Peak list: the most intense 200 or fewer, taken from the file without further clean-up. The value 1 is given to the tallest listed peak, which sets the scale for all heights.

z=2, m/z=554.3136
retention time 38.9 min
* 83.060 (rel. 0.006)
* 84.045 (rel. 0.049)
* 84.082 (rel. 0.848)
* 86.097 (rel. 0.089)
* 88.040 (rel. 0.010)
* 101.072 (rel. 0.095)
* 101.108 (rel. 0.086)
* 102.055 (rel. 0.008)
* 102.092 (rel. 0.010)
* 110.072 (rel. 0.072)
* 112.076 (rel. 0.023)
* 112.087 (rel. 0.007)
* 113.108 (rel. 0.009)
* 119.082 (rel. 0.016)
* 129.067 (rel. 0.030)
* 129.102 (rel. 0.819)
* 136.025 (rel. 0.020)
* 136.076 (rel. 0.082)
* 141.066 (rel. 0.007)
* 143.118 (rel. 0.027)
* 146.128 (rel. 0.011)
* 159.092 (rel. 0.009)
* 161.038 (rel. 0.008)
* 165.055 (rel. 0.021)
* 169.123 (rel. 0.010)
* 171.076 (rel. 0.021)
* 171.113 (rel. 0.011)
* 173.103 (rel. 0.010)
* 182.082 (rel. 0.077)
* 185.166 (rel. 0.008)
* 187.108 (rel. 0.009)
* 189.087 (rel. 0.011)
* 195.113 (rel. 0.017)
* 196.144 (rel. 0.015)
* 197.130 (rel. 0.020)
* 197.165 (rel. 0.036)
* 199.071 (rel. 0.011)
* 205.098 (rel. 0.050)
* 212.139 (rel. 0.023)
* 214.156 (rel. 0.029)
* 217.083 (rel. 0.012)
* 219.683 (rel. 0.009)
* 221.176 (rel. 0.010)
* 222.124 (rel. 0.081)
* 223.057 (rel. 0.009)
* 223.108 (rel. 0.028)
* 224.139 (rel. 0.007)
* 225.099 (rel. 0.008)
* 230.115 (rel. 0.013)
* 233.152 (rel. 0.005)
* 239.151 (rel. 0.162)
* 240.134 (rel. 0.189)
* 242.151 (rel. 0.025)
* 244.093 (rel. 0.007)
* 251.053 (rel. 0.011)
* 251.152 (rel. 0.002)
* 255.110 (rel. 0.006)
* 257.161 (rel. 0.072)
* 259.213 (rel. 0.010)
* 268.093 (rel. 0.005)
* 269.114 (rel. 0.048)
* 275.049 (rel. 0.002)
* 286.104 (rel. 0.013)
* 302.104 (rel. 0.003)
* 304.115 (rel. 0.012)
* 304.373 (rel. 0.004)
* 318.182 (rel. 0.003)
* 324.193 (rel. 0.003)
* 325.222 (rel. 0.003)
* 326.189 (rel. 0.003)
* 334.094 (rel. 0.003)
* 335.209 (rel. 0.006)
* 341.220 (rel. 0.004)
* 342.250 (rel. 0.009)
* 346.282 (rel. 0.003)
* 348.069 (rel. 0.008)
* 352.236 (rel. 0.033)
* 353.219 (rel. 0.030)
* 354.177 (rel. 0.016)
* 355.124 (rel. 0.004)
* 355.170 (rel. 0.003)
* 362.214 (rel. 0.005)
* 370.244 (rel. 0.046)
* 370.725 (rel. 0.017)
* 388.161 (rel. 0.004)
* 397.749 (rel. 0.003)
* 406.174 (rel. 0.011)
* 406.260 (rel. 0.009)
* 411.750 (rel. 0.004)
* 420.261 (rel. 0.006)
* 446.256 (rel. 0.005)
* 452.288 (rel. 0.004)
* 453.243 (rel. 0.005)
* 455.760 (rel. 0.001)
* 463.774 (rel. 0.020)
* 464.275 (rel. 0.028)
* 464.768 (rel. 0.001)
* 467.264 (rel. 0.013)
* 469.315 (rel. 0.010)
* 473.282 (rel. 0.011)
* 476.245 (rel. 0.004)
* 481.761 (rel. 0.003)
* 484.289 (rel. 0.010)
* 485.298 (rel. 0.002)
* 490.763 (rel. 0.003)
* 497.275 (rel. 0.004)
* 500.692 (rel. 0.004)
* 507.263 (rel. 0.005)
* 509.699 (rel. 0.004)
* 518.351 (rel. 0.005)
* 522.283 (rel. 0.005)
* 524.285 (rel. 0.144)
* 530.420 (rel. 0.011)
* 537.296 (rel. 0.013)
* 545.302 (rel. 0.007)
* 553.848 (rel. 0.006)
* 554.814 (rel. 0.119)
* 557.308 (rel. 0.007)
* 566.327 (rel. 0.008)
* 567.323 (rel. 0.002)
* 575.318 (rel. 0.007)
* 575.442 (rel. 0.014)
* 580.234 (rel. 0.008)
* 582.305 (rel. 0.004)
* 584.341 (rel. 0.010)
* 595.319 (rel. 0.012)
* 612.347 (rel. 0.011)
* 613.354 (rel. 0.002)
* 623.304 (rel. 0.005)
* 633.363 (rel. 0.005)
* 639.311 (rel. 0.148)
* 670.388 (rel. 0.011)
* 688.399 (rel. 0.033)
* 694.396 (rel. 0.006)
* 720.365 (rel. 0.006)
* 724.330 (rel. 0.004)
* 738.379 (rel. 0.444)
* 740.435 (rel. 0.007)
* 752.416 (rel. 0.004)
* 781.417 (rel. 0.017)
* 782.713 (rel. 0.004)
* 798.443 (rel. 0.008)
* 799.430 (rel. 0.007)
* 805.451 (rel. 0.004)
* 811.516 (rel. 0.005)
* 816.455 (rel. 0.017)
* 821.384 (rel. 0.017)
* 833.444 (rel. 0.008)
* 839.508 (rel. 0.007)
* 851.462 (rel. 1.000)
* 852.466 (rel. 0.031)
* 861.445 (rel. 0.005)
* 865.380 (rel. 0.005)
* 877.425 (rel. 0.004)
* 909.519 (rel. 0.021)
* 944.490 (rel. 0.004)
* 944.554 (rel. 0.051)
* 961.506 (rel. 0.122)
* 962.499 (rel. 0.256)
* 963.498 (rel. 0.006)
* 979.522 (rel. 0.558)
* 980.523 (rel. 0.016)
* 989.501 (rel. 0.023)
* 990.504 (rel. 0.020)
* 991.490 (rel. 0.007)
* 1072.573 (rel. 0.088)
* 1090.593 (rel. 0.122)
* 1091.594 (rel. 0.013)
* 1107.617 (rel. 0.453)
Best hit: KQIVDRVSY, confident, 99%
Molecular formula: C49H82N14O15; Error: +3.8 ppm; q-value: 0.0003; From protein: E3 ubiquitin-protein ligase MGRN1 (MGRN1, O60291); Residues: 240-248; Observed mass: 1106.613 Da; Stretches of unproven order: none
Fragment annotation: imm(Q-17) = 84.045; imm(K-17) = 84.082; imm(L/I) = 86.097; imm(D) = 88.040; imm(Q) = 101.072; a1 = 101.108; imm(R-17) = 112.087; imm(Y) = 136.076; y1 = 182.082; internal-VS = 187.108; internal-QI-28 = 214.156; b2-18 = 239.151; b2-17 = 240.134; internal-QI = 242.151; b2 = 257.161; y2 = 269.114; internal-QIV = 341.220; a3 = 342.250; b3-18 = 352.236; b3-17 = 353.219; b6-17^2 = 362.214; b3 = 370.244; b6^2 = 370.725; b7-17^2 = 411.750; b7^2 = 420.261; b4-17 = 452.288; b8^2 = 463.774; b4 = 469.315; internal-IVDR = 484.289; y4 = 524.285; prec-18^2 = 545.302; b5-18 = 566.327; b5 = 584.341; y5 = 639.311; y6-18 = 720.365; y6 = 738.379; b6 = 740.435; a7 = 811.516; y7-18 = 833.444; b7 = 839.508; y7 = 851.462; y7 isotope = 852.466; b8-17 = 909.519; y8-18 = 961.506; y8-17 = 962.499; y8-17 isotope = 963.498; y8 = 979.522; y8 isotope = 980.523; prec = 1107.617

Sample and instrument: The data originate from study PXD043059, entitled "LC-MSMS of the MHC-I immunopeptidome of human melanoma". The material is from Homo sapiens. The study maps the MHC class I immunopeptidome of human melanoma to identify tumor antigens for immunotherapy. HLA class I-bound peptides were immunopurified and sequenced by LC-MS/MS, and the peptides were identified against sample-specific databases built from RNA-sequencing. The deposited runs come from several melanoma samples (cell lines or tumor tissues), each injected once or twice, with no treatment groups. Recorded for this sample: extract: MHC class I immunoprecipitated peptides. Enzyme field: none; sample not digested. MS used: orbitrap.